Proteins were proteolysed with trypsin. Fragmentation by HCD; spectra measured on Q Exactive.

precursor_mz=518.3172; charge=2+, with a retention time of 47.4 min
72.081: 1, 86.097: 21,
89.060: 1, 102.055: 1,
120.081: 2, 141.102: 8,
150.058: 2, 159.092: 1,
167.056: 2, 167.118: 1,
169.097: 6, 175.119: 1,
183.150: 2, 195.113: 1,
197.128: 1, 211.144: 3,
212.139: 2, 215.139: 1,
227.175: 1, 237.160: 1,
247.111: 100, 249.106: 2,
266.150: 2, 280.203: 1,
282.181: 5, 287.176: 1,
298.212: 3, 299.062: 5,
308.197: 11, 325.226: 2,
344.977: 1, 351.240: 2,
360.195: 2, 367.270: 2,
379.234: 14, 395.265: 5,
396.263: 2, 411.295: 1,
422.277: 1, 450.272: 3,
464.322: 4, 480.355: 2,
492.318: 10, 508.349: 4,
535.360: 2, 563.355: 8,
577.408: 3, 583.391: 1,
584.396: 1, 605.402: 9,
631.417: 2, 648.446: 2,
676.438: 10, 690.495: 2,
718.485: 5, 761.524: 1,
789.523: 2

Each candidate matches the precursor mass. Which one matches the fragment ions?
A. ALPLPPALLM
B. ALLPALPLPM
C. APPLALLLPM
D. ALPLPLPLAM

C
For the b and y ions, the match counts are 4 for A, 7 for B, 10 for C and 5 for D.

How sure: 99%
Peak assignments:
| m/z | ion |
|---|---|
| 86.10 | imm L/I |
| 141.10 | a2 |
| 150.06 | y1 |
| 167.12 | int PP-CO |
| 169.10 | b2 |
| 183.15 | int PL-CO |
| 195.11 | int PP |
| 211.14 | int PL |
| 227.18 | int LL |
| 247.11 | y2 |
| 266.15 | b3 |
| 282.18 | int PLA |
| 298.21 | int LAL |
| 308.20 | int PPL |
| 351.24 | a4 |
| 360.20 | y3 |
| 379.23 | b4 |
| 395.27 | int PLAL |
| 411.30 | int LALL |
| 422.28 | a5 |
| 450.27 | b5 |
| 492.32 | int PPLAL |
| 508.35 | int PLALL |
| 535.36 | a6 |
| 563.36 | b6 |
| 605.40 | int PPLALL |
| 648.45 | a7 |
| 676.44 | b7 |
| 761.52 | a8 |
| 789.52 | b8 |